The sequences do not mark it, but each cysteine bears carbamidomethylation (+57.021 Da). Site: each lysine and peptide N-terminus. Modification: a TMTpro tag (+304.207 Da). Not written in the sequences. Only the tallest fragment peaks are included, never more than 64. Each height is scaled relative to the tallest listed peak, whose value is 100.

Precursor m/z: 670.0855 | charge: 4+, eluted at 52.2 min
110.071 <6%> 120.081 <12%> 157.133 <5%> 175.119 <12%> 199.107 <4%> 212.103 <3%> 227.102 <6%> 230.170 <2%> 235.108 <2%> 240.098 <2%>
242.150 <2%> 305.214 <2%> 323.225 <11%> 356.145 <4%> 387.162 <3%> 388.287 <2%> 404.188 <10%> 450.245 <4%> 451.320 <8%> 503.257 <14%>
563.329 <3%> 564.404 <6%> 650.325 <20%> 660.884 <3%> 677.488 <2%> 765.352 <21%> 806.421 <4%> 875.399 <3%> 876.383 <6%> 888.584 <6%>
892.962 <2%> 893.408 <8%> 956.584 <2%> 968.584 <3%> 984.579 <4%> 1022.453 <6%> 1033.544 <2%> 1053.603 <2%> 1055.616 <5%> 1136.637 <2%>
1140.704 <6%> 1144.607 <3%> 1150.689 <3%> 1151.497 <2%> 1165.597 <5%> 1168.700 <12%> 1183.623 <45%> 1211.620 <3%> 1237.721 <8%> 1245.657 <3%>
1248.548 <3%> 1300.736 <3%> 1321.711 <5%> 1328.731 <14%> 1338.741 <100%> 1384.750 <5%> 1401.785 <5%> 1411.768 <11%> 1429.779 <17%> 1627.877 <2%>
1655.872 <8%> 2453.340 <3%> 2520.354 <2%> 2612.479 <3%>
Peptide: ALGAHLTSICTPEEQDFVNDR - firm
Modifications: only the fixed ones
Chemical formula: C108[13C]7H182N30[15N]2O39S
Mass error: -0.3 ppm
Cleavages seen: 13 of 20
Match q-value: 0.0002
Taxon: Rattus norvegicus
Neutral mass: 2676.313 Da
Peak assignments: imm H = 110.071, imm F = 120.081, y_1 = 175.119, internal TP = 199.107, internal PE = 227.102, internal LGA = 242.150, tag ion = 305.214, internal PEE = 356.145, y_3-NH3 = 387.162, y_3 = 404.188, y_4 = 503.257, y_5 = 650.325, y_6 = 765.352, y_7-H2O = 875.399, y_7-NH3 = 876.383, b_14++ = 892.962, y_7 = 893.408, b_7 = 968.584, y_8 = 1022.453, b_8 = 1055.616, a_9 = 1140.704, b_9-H2O = 1150.689, y_9 = 1151.497, b_9 = 1168.700, y_10 = 1248.548, a_10 = 1300.736, b_10 = 1328.731, a_11 = 1401.785, b_11-H2O = 1411.768, b_11 = 1429.779, a_13 = 1627.877, b_13 = 1655.872

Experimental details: This one is from Rattus norvegicus. Experimental condition: material: hippocampus; time: young adult (8 weeks old at start); tmt mix: ethanol gavage and water gavage rats; fraction: 22. The digestion used trypsin. The mass spectrometer used for acquisition was Q Exactive HF.